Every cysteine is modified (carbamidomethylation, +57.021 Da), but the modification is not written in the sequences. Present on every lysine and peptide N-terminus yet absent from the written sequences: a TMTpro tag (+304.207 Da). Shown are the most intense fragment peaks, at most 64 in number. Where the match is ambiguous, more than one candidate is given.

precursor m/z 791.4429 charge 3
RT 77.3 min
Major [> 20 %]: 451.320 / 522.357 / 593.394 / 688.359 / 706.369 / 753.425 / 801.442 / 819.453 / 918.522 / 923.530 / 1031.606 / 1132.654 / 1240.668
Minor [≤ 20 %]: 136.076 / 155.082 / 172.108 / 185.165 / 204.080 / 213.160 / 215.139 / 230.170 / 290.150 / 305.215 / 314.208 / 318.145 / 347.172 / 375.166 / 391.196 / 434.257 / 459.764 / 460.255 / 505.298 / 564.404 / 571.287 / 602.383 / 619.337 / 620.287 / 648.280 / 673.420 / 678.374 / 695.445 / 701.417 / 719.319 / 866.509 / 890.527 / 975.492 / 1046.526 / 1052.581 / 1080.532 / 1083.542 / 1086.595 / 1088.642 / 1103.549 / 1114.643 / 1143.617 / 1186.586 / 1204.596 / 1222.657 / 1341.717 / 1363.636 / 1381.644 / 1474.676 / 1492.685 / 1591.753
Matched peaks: 451.320 y1 +K; 522.357 y2 +A; 593.394 y3 +A; 753.425 y4 +C; 866.509 y5 +L; 923.530 y6 +G; 1086.595 y7 +Y; 1143.617 y8 +G; 1240.668 y9 +P; 1341.717 y10 +T; 434.257 b1 +E; 505.298 b2 +A; 619.337 b3 +N; 706.369 b4 +S; 819.453 b5 +I; 918.522 b6 +V; 1031.606 b7 +I; 1132.654 b8 +T; 688.359 b4-H2O; 801.442 b5-H2O; 1114.643 b8-H2O; 678.374 a4; 890.527 a6; 155.082 PG internal; 185.165 IV-CO internal; 213.160 IV internal; 215.139 IT internal; 314.208 VIT internal; 318.145 PGY internal; 375.166 PGYG internal; 391.196 GYGL internal; 648.280 PGYGLC internal; 136.076 imm(Y); 305.215 tag ion
Plausible peptides:
1. EANSIVITPGYGLCAAK (firm)
Modifications: only the fixed ones
Elemental formula: C93[13C]14H176N22[15N]4O31S
Calculated monoisotopic mass: 2371.3067 Da
Explained intensity: 84%
Cleavages seen: 16 of 16
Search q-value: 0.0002
Measured neutral mass: 2371.307 Da
Residues the ladder does not order: none

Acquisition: Source organism: Rattus norvegicus. Sample conditions: material: hippocampus; time: aged (70 weeks old at start); tmt mix: ethanol gavage and water gavage rats; fraction: 7. enzyme=trypsin. MS used: Q Exactive HF.